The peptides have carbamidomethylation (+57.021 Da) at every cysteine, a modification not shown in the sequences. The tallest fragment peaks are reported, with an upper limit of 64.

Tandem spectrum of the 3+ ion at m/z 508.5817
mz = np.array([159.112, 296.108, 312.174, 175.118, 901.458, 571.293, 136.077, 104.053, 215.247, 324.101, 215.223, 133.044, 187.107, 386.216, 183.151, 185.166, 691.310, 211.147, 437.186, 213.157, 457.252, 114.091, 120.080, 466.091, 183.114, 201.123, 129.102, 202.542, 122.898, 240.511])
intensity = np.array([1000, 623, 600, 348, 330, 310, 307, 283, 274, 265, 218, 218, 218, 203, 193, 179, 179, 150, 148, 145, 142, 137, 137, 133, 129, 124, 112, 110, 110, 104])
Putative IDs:
#1 SVCYLPLTYDHR | 0.90
Mods: only the fixed ones
Formula: C68H102N18O20S
Precursor error: -0.4 ppm
Bonds covered: 5 of 11
Source protein: Dihydrolipoyllysine-residue acetyltransferase component of pyruvate dehydrogenase complex (dlaT, P9WIS7)
Location: 513-524
Taxon: Mycobacterium tuberculosis
Stretches of unproven order: S1-V2, C3-L5, P6-L7, T8-D10
Ions assigned:
a2 159.11
y2 312.17
y1 175.12
y7 901.46
immonium Y 136.08
internal CY 324.10
immonium C(cam) 133.04
b2 187.11
y5 691.31
internal CYL 437.19

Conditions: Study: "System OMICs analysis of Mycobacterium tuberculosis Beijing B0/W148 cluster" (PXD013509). The biological material was derived from Mycobacterium tuberculosis. The sample: material: cells; medium: Middlebrook 7H9 with OADC; extract: whole-cell lysate, in-gel trypsin digest. Proteins were digested with trypsin. Tandem mass spectra were obtained on Q Exactive.